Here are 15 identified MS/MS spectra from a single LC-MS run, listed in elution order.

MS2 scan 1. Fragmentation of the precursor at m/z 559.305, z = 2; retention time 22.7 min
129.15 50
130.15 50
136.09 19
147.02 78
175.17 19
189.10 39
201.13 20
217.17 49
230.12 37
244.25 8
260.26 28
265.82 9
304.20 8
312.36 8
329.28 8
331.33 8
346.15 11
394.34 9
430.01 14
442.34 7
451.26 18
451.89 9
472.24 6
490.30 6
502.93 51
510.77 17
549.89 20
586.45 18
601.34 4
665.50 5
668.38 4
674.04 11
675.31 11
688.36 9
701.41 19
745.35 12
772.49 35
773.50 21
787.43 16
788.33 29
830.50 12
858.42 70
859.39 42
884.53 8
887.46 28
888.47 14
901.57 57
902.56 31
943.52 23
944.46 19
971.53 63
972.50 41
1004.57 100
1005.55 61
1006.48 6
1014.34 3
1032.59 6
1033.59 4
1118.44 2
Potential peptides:
  ICEADRVAIK (highly likely, 90%)
From protein: Exportin-2 (CSE1L, P55060); Position in protein: 84-93; Organism: Homo sapiens
Annotated peaks:
129.15 → y1-H2O
130.15 → y1-NH3
147.02 → y1
189.10 → a2
217.17 → b2
260.26 → y2
331.33 → y3
346.15 → b3
394.34 → b7++
442.34 → y8-H2O++
451.26 → y8++
502.93 → y9++
586.45 → y5
688.36 → b6
701.41 → y6
772.49 → y7
773.50 → y7 iso1
787.43 → b7
830.50 → a8
858.42 → b8
859.39 → b8 iso1
884.53 → y8-NH3
901.57 → y8
902.56 → y8 iso1
943.52 → a9
971.53 → b9
972.50 → b9 iso1
1004.57 → y9
1005.55 → y9 iso1

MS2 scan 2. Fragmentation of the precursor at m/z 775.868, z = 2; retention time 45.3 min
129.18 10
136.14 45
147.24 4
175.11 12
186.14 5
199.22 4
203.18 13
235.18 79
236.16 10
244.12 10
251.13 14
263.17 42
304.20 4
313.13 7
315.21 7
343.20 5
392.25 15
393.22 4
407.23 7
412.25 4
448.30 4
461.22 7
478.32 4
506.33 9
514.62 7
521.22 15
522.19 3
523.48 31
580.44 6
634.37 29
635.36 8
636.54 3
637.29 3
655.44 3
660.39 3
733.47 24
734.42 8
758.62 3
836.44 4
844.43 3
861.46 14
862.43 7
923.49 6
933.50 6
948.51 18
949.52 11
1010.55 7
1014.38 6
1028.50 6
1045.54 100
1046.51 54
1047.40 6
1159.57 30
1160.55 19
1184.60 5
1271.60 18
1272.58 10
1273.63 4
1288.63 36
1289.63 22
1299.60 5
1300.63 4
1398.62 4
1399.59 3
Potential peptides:
  YVENPSQVLNCER (highly likely, 90%)
From protein: Nuclear pore complex protein Nup155 (NUP155, O75694); Position in protein: 1334-1346; Organism: Homo sapiens
Annotated peaks:
175.11 → y1
235.18 → a2
263.17 → b2
304.20 → y2
392.25 → b3
393.22 → b3 iso1
407.23 → y3
478.32 → a4
506.33 → b4
521.22 → y4
522.19 → y4 iso1
523.48 → y9++
580.44 → y10++
634.37 → y5
635.36 → y5 iso1
733.47 → y6
734.42 → y6 iso1
844.43 → y7-NH3
861.46 → y7
862.43 → y7 iso1
948.51 → y8
949.52 → y8 iso1
1028.50 → y9-NH3
1045.54 → y9
1046.51 → y9 iso1
1159.57 → y10
1160.55 → y10 iso1
1271.60 → y11-NH3
1272.58 → y11-NH3 iso1
1288.63 → y11
1289.63 → y11 iso1

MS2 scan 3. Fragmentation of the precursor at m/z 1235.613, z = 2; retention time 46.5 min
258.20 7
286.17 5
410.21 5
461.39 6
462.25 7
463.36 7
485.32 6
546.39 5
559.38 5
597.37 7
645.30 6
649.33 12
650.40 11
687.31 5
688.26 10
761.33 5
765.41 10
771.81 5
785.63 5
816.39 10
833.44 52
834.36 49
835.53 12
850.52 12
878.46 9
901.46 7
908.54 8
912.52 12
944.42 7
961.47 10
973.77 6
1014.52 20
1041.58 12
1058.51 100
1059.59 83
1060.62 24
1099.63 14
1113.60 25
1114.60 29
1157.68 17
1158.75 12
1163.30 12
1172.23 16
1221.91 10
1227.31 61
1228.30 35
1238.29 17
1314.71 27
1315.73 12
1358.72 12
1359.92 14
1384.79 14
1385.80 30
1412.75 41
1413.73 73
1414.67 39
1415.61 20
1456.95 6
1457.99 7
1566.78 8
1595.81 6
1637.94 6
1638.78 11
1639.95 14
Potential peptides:
  RENFCNIHVSLVPQPSSTGEQK (highly likely, 90%)
From protein: CTP synthase 1 (CTPS1, P17812); Position in protein: 172-193; Organism: Homo sapiens
Annotated peaks:
286.17 → b2
461.39 → y4
649.33 → y6
816.39 → y8-NH3
833.44 → y8
944.42 → y9-NH3
961.47 → y9
1014.52 → b8
1041.58 → y10-NH3
1058.51 → y10
1059.59 → y10 iso1
1113.60 → b9
1157.68 → y11 or y21++
1384.79 → a12
1412.75 → b12
1456.95 → y14
1637.94 → b14

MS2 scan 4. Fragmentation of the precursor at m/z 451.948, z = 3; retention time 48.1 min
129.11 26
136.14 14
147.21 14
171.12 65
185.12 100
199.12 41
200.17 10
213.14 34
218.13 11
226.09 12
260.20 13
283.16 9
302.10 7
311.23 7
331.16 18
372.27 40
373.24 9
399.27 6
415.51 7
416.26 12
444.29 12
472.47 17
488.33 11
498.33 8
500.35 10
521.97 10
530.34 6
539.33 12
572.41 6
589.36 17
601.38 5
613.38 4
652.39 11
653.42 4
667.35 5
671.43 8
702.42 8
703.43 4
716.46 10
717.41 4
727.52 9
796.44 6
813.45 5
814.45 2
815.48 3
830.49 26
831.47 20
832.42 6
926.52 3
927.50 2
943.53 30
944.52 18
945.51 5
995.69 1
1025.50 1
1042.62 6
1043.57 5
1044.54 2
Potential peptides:
  LVVVLCNLKPQK (highly likely, 90%)
From protein: Tyrosine--tRNA ligase, cytoplasmic (YARS1, P54577); Position in protein: 419-430; Organism: Homo sapiens
Annotated peaks:
129.11 → y1-H2O
147.21 → y1
185.12 → a2
213.14 → b2
372.27 → y3
373.24 → y3 iso1
472.47 → y8++
500.35 → y4
521.97 → y9++
613.38 → y5
727.52 → y6
813.45 → y7-NH3
814.45 → y7-NH3 iso1
830.49 → y7
926.52 → y8-NH3
927.50 → y8-NH3 iso1
943.53 → y8
944.52 → y8 iso1
1042.62 → y9
1043.57 → y9 iso1

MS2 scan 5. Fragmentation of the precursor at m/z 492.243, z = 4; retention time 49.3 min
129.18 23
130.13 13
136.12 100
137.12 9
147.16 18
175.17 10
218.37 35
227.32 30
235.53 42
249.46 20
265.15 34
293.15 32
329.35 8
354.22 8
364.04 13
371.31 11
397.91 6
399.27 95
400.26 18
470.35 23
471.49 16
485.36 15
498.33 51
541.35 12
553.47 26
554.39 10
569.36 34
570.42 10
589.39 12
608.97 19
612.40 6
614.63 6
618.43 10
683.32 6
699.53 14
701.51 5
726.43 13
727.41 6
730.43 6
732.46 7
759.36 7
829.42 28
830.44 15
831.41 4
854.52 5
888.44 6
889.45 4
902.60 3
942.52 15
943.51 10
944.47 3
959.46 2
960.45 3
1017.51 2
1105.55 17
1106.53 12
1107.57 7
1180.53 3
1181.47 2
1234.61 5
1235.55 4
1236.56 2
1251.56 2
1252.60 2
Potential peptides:
  RQNVAYEYLCHLEEAK (highly likely, 90%)
From protein: Ras GTPase-activating-like protein IQGAP1 (IQGAP1, P46940); Position in protein: 36-51; Organism: Homo sapiens
Annotated peaks:
129.18 → a1 or y1-H2O
136.12 → immonium Y
147.16 → y1
218.37 → y2
329.35 → y3-H2O
371.31 → a3
399.27 → b3
400.26 → b3 iso1
470.35 → a4
498.33 → b4
541.35 → a5
553.47 → y9++
569.36 → b5 or b9++
589.39 → y5
608.97 → y10-H2O++
699.53 → y11++
726.43 → y6
727.41 → y6 iso1
732.46 → b6
829.42 → y7
830.44 → y7 iso1
942.52 → y8
943.51 → y8 iso1
1105.55 → y9
1106.53 → y9 iso1
1234.61 → y10
1235.55 → y10 iso1

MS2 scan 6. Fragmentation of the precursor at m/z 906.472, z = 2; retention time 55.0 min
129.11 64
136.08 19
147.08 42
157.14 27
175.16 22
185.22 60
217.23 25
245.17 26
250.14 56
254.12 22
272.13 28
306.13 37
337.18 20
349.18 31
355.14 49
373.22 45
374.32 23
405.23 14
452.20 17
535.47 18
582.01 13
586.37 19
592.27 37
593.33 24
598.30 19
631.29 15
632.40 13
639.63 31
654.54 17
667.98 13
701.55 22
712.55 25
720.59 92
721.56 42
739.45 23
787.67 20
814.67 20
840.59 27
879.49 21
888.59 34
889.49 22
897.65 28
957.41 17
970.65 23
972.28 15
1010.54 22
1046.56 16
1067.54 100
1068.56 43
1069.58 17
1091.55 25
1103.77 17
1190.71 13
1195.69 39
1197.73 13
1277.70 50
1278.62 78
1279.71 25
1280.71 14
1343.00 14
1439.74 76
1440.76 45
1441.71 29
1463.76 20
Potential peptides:
  LASTPFKGGTLFGGEVCK (highly likely, 90%)
From protein: Lamina-associated polypeptide 2, isoform alpha (TMPO, P42166); Position in protein: 668-685; Organism: Homo sapiens
Annotated peaks:
129.11 → y1-H2O
147.08 → y1
157.14 → a2
185.22 → b2
250.14 → y2
254.12 → b3-H2O
272.13 → b3
349.18 → y3
355.14 → b4-H2O
373.22 → b4
452.20 → b5-H2O
592.27 → y6
598.30 → y12++
639.63 → b13++
667.98 → b14++
720.59 → y14++
739.45 → y7
814.67 → y16++
897.65 → p-H2O++
1010.54 → y10
1067.54 → y11
1068.56 → y11 iso1
1195.69 → y12
1277.70 → b13
1439.74 → y14
1440.76 → y14 iso1
1463.76 → b15

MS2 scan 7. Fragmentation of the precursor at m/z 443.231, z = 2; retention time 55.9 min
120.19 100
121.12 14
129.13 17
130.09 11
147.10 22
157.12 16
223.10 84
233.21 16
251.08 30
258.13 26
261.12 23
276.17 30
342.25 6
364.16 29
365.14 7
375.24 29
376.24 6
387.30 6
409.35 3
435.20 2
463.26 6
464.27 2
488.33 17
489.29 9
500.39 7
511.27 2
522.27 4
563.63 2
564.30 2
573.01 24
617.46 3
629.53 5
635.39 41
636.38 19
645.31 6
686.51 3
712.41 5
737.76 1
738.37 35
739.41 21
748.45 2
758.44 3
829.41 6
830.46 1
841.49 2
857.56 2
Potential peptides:
  FCFLVEK (highly likely, 90%)
From protein: BAR/IMD domain-containing adapter protein 2 (BAIAP2, Q9UQB8); Position in protein: 194-200; Organism: Homo sapiens
Annotated peaks:
129.13 → y1-H2O
147.10 → y1
223.10 → a2
233.21 → b2-H2O
251.08 → b2
258.13 → y2-H2O
276.17 → y2
375.24 → y3
376.24 → y3 iso1
488.33 → y4
511.27 → b4
617.46 → y5-H2O
635.39 → y5
636.38 → y5 iso1
738.37 → y6
739.41 → b6

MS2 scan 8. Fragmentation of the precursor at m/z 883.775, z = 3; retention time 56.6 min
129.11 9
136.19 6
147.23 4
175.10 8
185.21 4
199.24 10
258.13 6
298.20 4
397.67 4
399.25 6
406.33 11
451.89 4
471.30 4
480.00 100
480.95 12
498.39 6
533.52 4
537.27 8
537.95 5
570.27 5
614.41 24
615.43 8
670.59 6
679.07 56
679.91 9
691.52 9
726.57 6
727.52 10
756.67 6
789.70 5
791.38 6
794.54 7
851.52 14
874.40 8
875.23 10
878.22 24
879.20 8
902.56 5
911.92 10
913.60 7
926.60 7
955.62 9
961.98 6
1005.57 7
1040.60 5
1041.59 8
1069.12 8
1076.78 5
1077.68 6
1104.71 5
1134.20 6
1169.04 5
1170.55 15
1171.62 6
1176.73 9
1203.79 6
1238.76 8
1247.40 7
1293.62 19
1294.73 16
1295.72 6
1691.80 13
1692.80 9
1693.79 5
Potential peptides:
  LIRDFQEYVEPGEDFPASPQRR (highly likely, 90%)
PTMs: none; Molecular formula: C118H177N33O37; Backbone bonds with an ion: 9 of 21; From protein: Cytoplasmic dynein 1 light intermediate chain 1 (DYNC1LI1, Q9Y6G9); Position in protein: 190-211; Organism: Homo sapiens
Annotated peaks:
136.19 → immonium Y
175.10 → y1
199.24 → a2
406.33 → y7++
451.89 → b7++
480.00 → y8++
498.39 → b4
533.52 → b8++
537.27 → y9++
679.07 → y12++
794.54 → y7-NH3
874.40 → y15++ or a7
902.56 → b7
1076.78 → y18++
1134.20 → y19++
1293.62 → b10
1294.73 → b10 iso1
1691.80 → b14
1692.80 → b14 iso1

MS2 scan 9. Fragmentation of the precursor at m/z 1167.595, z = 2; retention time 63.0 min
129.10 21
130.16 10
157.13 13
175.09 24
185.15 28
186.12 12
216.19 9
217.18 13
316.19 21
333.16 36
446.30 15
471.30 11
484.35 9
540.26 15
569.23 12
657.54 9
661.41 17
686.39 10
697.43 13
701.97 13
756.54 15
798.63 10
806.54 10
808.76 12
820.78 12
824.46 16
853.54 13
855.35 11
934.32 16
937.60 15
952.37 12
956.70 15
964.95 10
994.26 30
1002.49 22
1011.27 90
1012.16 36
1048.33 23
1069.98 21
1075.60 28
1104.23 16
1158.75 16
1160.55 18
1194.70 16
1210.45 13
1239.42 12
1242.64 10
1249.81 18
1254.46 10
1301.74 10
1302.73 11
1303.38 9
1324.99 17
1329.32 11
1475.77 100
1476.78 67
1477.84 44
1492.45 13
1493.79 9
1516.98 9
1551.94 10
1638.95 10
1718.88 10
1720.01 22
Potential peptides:
  ALEPTGQSGEAVKELYSQLGEK (almost certain, 99%)
PTMs: none; Molecular formula: C101H164N26O37; Backbone bonds with an ion: 10 of 21; From protein: Negative elongation factor B (NELFB, Q8WX92); Position in protein: 526-547; Organism: Homo sapiens
Annotated peaks:
129.10 → y1-H2O
157.13 → a2
185.15 → b2
316.19 → y3-NH3
333.16 → y3
446.30 → y4
484.35 → a5
569.23 → b6
661.41 → y6
697.43 → b7
806.54 → y7-H2O
824.46 → y7 or b9-NH3
937.60 → y8
1011.27 → y19++
1075.60 → y20++
1158.75 → p-H2O++
1194.70 → y10
1475.77 → y13-H2O
1476.78 → y13-H2O iso1
1493.79 → y13

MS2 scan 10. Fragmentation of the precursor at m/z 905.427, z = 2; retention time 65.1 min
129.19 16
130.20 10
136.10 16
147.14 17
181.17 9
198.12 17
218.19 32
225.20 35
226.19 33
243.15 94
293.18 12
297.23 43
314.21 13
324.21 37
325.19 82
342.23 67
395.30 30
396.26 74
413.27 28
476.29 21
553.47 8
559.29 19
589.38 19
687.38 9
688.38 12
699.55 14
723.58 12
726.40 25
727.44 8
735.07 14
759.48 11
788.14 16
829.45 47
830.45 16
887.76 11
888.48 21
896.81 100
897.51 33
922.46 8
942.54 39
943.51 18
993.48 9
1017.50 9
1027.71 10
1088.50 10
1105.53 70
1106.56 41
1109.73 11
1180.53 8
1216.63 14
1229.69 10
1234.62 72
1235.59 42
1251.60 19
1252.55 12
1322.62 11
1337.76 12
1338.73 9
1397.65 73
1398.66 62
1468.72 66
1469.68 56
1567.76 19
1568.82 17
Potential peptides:
  QNVAYEYLCHLEEAK (highly likely, 90%)
From protein: Ras GTPase-activating-like protein IQGAP1 (IQGAP1, P46940); Position in protein: 37-51; Organism: Homo sapiens
Annotated peaks:
129.19 → y1-H2O
136.10 → immonium Y
147.14 → y1
218.19 → y2
225.20 → b2-H2O
243.15 → b2
314.21 → a3
324.21 → b3-H2O
325.19 → b3-NH3
342.23 → b3
395.30 → b4-H2O
396.26 → b4-NH3
413.27 → b4
476.29 → y4
553.47 → y9++
559.29 → b5-NH3
589.38 → y5
687.38 → b6-H2O
688.38 → b6-NH3
699.55 → y11++
726.40 → y6
727.44 → y6 iso1
735.07 → y12++
829.45 → y7
830.45 → y7 iso1
896.81 → p-H2O++
942.54 → y8
943.51 → y8 iso1
1088.50 → y9-NH3
1105.53 → y9
1106.56 → y9 iso1
1216.63 → y10-H2O
1234.62 → y10
1235.59 → y10 iso1
1397.65 → y11
1398.66 → y11 iso1
1468.72 → y12
1469.68 → y12 iso1
1567.76 → y13
1568.82 → y13 iso1

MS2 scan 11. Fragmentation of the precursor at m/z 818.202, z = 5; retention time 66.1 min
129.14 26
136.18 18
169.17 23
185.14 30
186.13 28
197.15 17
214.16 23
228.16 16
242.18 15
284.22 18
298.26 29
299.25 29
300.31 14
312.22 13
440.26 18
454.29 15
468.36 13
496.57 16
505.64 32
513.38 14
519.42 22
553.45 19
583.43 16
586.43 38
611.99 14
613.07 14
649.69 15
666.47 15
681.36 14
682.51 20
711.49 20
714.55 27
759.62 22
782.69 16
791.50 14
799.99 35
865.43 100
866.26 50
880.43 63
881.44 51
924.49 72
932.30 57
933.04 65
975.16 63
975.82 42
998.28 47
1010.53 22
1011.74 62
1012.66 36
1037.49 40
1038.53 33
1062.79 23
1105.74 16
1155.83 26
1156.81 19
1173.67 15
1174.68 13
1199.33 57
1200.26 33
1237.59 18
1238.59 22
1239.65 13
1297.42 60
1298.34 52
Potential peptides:
  VNGSSHVENIQGAGGSPVSWEHFFHSLMLYHEHLRK (highly likely, 90%)
PTMs: none; Molecular formula: C183H268N54O52S; Backbone bonds with an ion: 14 of 35; From protein: Nuclear pore complex protein Nup205 (NUP205, Q92621); Position in protein: 536-571; Organism: Homo sapiens
Annotated peaks:
129.14 → y1-H2O
136.18 → immonium Y
197.15 → b2-NH3
214.16 → b2
519.42 → b10++
553.45 → y4
583.43 → b11++
611.99 → b12++
681.36 → b7
682.51 → y5
782.69 → y12++
799.99 → y18+++
865.43 → y20+++
880.43 → b19-H2O++
924.49 → b9
932.30 → y23+++
975.16 → y25+++
998.28 → b28+++ or y15++
1037.49 → b10
1038.53 → b10 iso1
1062.79 → y16++
1155.83 → y17++
1199.33 → y18++
1297.42 → y20++

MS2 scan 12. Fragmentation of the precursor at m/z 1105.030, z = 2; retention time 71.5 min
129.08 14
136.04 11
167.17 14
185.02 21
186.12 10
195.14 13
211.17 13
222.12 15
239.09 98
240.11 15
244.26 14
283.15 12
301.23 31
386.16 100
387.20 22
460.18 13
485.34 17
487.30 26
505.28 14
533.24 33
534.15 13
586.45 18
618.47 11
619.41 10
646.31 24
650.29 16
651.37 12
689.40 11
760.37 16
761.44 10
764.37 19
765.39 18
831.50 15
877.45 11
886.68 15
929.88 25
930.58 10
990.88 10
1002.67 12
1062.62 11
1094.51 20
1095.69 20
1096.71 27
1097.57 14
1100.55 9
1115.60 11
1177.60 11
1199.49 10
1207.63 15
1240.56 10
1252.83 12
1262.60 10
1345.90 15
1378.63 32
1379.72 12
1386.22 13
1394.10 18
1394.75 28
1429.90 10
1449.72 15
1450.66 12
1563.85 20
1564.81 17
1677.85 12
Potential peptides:
  THFFLNAGNLCNLNYGEGPK (highly likely, 90%)
From protein: Sorting and assembly machinery component 50 homolog (SAMM50, Q9Y512); Position in protein: 393-412; Organism: Homo sapiens
Annotated peaks:
129.08 → y1-H2O
136.04 → immonium Y
211.17 → a2
222.12 → b2-NH3
239.09 → b2
244.26 → y2
283.15 → y3-H2O
301.23 → y3
386.16 → b3
387.20 → b3 iso1
487.30 → y5
505.28 → a4
533.24 → b4
534.15 → b4 iso1
646.31 → b5
650.29 → y6
760.37 → b6
761.44 → b6 iso1
764.37 → y7
831.50 → b7
877.45 → y8
1094.51 → y10
1115.60 → b10
1207.63 → y11
1378.63 → y13
1379.72 → y13 iso1
1449.72 → y14
1450.66 → y14 iso1
1563.85 → y15
1564.81 → y15 iso1

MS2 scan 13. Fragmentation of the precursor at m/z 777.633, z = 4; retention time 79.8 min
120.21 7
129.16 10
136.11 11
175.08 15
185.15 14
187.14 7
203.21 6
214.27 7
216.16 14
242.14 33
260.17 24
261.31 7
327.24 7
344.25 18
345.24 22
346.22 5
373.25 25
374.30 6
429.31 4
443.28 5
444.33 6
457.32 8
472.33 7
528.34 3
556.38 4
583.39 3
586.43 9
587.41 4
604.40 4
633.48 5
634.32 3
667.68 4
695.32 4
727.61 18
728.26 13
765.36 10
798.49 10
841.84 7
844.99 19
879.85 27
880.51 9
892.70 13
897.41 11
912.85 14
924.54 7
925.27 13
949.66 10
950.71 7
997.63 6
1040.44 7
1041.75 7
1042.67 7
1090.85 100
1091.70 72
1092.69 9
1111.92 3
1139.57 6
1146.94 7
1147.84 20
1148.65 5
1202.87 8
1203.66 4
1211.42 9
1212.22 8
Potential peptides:
  DSGLVSQQLPWLFEKDHMVVGHWENR (almost certain, 99%)
PTMs: none; Molecular formula: C140H207N39O40S; Backbone bonds with an ion: 10 of 25; From protein: Unhealthy ribosome biogenesis protein 2 homolog (URB2, Q14146); Position in protein: 830-855; Organism: Homo sapiens
Annotated peaks:
120.21 → immonium F
175.08 → y1 or a2
185.15 → b2-H2O
203.21 → b2
242.14 → b3-H2O
260.17 → b3
344.25 → b7++
345.24 → a4
373.25 → b4
374.30 → b4 iso1
444.33 → a5
472.33 → b5
586.43 → y4-H2O
604.40 → y4
727.61 → b13-H2O++ or y17+++
798.49 → y6
879.85 → y21+++
880.51 → y7-NH3
892.70 → y14++
897.41 → y7
912.85 → y22+++
997.63 → a10
1090.85 → y17++
1211.42 → y19++

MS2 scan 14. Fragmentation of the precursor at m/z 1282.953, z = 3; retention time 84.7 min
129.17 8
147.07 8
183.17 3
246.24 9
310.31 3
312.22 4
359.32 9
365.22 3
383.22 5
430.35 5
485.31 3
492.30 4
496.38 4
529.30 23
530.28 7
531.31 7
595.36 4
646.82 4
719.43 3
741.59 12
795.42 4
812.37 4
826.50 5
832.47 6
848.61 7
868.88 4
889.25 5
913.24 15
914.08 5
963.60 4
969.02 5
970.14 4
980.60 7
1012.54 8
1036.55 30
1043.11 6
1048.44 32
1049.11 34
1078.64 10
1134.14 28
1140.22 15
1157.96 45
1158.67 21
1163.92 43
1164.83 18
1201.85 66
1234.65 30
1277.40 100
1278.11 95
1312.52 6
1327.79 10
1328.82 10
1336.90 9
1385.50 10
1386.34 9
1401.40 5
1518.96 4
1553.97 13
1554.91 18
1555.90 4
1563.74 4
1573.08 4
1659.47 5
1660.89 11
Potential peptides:
  EQRDPTVHDDVLELEMDELNRHECMAPLTALVK (highly likely, 90%)
From protein: DNA-dependent protein kinase catalytic subunit (PRKDC, P78527); Position in protein: 2070-2102; Organism: Homo sapiens
Annotated peaks:
129.17 → y1-H2O
147.07 → y1
246.24 → y2
359.32 → y3
430.35 → y4
529.30 → b4
530.28 → b4 iso1
531.31 → y5
646.82 → b11++
741.59 → y7
826.50 → b7
848.61 → y15++
889.25 → b15++
913.24 → y16++
963.60 → b8
1078.64 → b9
1134.14 → b29-H2O+++
1140.22 → b29+++
1158.67 → y11-NH3
1163.92 → b30+++
1234.65 → b32+++
1277.40 → p-H2O+++
1278.11 → y22++
1327.79 → y23++ or b22-H2O++
1336.90 → b22++
1385.50 → y24++
1401.40 → b23++
1553.97 → b26++

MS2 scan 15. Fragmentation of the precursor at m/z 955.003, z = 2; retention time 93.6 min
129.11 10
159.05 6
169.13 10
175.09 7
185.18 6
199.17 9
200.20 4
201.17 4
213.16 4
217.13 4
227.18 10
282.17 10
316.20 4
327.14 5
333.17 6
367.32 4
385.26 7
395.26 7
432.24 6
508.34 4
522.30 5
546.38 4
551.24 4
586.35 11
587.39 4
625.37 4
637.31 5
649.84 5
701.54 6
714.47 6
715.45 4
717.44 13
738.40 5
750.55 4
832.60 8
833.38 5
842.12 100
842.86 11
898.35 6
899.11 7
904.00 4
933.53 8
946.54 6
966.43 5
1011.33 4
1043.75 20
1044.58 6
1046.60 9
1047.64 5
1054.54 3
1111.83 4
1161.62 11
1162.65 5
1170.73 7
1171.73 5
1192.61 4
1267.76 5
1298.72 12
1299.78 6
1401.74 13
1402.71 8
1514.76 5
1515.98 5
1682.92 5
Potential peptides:
  ILPALCHDITDWVVGTR (highly likely, 90%)
From protein: Dynein axonemal assembly factor 5 (DNAAF5, Q86Y56); Position in protein: 360-376; Organism: Homo sapiens
Annotated peaks:
159.05 → immonium W
175.09 → y1
199.17 → a2
227.18 → b2
316.20 → y3-NH3
333.17 → y3
367.32 → a4
395.26 → b4
432.24 → y4
508.34 → b5
649.84 → y11++
701.54 → y12++
717.44 → y6
832.60 → y7
842.12 → y15++
933.53 → y8
1046.60 → y9
1047.64 → y9 iso1
1161.62 → y10
1162.65 → y10 iso1
1192.61 → b11
1298.72 → y11
1299.78 → y11 iso1
1401.74 → y12
1402.71 → y12 iso1
1514.76 → y13
1682.92 → y15

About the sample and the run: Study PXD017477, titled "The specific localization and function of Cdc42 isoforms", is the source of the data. Derived from Homo sapiens. The sample: strain: HEK; material: cell lysate; extract: GFP-Trap immunoprecipitation, on-bead trypsin/LysC digest; time: 2 days after transfection. Proteins were digested with trypsin. The instrument in this experiment was Orbitrap Fusion; ions were fragmented by HCD. Fragment masses are of low resolution, good to about 0.5 m/z.